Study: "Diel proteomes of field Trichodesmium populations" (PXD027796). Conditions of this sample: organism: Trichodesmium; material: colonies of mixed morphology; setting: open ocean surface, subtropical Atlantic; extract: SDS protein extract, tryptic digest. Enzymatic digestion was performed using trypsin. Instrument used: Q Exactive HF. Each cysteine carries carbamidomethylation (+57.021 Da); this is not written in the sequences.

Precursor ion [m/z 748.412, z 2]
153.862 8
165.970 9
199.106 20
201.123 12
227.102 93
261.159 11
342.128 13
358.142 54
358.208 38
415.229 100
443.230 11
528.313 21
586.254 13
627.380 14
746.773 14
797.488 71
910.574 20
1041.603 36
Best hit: IDPEMIGLVIGPGGK
Conf.: confident
Explained intensity: 92%
Bonds covered: 8 of 14
Stretches of unproven order: I1-E4, G7-L8, G13-K15
Fragment ions:
261.16  y3
358.21  y4
415.23  y5
528.31  y6
627.38  y7
797.49  y9
910.57  y10
1041.60  y11
586.25  b5
201.12  a2
199.11  int(PE-CO)
227.10  int(PE)
342.13  int(DPE)
358.14  int(PEM)